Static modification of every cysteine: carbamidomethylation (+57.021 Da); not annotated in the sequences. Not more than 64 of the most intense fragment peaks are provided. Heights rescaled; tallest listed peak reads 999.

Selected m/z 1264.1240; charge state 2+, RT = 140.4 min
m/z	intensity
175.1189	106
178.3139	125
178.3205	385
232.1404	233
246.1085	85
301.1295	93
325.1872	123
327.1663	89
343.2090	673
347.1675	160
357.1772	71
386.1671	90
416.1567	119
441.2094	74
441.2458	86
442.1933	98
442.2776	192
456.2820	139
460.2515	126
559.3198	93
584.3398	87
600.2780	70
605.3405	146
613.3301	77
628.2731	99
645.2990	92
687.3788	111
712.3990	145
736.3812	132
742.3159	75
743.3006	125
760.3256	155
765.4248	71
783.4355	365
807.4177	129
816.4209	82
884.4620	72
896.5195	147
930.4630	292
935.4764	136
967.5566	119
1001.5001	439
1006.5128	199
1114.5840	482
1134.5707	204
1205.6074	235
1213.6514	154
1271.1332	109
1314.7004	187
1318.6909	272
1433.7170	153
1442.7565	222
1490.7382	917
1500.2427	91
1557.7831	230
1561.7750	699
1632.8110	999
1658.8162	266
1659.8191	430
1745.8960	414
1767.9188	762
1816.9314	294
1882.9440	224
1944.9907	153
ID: SGTVNWDPIDQTVLANEQVIDGR
Conf.: 0.50
Alternatives: SGTVNWDPLDQTVLANEQVIDGR (0.50)
Mass alone cannot separate the I and L versions.
Fragment ions, taking the likeliest candidate:
175.1189	106	y1
178.3139	125	none
178.3205	385	none
232.1404	233	y2
246.1085	85	b3
301.1295	93	none
325.1872	123	none
327.1663	89	b4-H2O
343.2090	673	none
347.1675	160	y3
357.1772	71	internal IDQ
386.1671	90	none
416.1567	119	internal NWD
441.2094	74	b5-H2O
441.2458	86	none
442.1933	98	b5-NH3
442.2776	192	none
456.2820	139	none
460.2515	126	y4
559.3198	93	y5
584.3398	87	none
600.2780	70	none
605.3405	146	none
613.3301	77	none
628.2731	99	b6-NH3
645.2990	92	b6
687.3788	111	y6
712.3990	145	none
736.3812	132	none
742.3159	75	b7-H2O
743.3006	125	b7-NH3
760.3256	155	b7
765.4248	71	none
783.4355	365	none
807.4177	129	none
816.4209	82	y7
884.4620	72	y16^2+
896.5195	147	none
930.4630	292	y8
935.4764	136	none
967.5566	119	none
1001.5001	439	y9
1006.5128	199	none
1114.5840	482	y10
1134.5707	204	none
1205.6074	235	none
1213.6514	154	y11
1271.1332	109	none
1314.7004	187	y12
1318.6909	272	none
1433.7170	153	none
1442.7565	222	y13
1490.7382	917	none
1500.2427	91	none
1557.7831	230	y14
1561.7750	699	none
1632.8110	999	none
1658.8162	266	none
1659.8191	430	none
1745.8960	414	none
1767.9188	762	y16
1816.9314	294	none
1882.9440	224	y17
1944.9907	153	none

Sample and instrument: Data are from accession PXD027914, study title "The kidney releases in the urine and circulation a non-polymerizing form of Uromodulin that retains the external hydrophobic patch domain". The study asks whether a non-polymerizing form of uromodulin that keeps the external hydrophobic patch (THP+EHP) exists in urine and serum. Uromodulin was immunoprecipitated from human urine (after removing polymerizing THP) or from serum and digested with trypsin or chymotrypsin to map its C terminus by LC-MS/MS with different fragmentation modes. Peptides were generated by digestion with trypsin. The experiment used HCD for fragmentation.